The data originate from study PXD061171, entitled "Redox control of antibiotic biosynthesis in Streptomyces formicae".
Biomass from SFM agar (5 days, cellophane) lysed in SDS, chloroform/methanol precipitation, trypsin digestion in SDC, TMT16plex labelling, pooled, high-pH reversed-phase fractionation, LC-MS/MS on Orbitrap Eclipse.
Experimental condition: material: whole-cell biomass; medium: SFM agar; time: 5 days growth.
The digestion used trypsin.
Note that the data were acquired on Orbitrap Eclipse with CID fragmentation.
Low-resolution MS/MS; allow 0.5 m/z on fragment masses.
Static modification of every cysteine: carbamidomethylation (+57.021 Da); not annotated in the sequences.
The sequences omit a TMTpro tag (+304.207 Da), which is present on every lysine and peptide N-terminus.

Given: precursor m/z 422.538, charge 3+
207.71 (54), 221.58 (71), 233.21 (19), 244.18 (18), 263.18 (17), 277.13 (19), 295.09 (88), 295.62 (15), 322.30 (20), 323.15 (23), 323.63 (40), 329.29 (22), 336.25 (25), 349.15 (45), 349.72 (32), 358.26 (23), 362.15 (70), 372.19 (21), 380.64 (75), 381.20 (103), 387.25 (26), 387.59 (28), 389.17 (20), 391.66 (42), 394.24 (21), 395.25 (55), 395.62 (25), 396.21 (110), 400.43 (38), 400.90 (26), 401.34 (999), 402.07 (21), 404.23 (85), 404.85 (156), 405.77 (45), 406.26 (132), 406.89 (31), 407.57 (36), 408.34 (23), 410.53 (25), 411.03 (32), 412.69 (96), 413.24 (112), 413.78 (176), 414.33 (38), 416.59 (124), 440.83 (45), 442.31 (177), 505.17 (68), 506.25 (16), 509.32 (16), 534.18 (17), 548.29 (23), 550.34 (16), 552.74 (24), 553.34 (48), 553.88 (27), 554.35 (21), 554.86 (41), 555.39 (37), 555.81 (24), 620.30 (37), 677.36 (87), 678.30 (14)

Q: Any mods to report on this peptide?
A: Yes. What should be reported: oxidation on M2.

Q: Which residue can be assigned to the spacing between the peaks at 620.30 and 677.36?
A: A residue mass of 57.02, that of glycine (G), matches the observed gap of 57.06.

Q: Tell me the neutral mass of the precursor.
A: It comes to 1264.592 Da, via (m/z − 1.00728) × 3.

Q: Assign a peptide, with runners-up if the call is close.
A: HM[+15.9949]GDSGWR (confidence 0.95)

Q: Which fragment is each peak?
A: {"620.30": "y5+", "677.36": "y6+ +G", "412.69": "y7++ +M[+15.9949]", "442.31": "b1+ +H", "295.09": "b2++ +M[+15.9949]", "381.20": "b4++ +GD", "401.34": "y3-NH3+", "416.59": "precursor-H2O+++", "678.30": "y6+ iso1"}

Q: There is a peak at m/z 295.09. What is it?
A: Ion b2++ is the peak at m/z 295.09: the first 2 residues (HM), charge 2+.

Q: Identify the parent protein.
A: Chaperone protein DnaK (dnaK, A0A291QK95), residues 72 to 79.